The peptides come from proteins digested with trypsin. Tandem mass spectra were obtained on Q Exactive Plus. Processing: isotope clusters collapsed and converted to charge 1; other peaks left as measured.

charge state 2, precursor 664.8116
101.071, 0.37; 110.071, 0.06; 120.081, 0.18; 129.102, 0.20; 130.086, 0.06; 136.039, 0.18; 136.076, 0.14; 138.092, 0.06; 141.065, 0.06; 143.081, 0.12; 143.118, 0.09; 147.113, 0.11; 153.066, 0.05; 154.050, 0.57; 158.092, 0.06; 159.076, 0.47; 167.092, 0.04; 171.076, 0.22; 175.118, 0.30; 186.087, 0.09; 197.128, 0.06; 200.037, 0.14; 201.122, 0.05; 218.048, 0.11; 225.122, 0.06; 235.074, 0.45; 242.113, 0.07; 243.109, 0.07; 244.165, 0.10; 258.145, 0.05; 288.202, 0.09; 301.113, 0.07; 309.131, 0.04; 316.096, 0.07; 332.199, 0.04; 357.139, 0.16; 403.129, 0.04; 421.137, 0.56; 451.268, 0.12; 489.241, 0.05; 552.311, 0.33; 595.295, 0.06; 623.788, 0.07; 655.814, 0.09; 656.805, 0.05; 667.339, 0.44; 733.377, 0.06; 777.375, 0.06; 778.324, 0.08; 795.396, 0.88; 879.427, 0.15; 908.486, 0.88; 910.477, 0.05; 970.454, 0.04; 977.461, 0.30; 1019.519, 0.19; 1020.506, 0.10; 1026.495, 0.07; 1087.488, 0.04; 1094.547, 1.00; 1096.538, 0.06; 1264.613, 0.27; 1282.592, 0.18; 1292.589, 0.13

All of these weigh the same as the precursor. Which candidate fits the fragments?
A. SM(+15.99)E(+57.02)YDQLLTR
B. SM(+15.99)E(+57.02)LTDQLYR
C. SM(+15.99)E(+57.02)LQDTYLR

Selected: C, SM(+15.99)E(+57.02)LQDTYLR.

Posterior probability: 90%
Identified fragments: Imm-Q at 101.071, Imm-Y at 136.076, y1-NH3 at 158.092, b2-CH4SO at 171.076, y1 at 175.118, b2 at 235.074, y2 at 288.202, b3-CH4SO at 357.139, b3-H2O at 403.129, b3 at 421.137, y3 at 451.268, y4 at 552.311, y5 at 667.339, y6 at 795.396, y7 at 908.486, y8 at 1094.547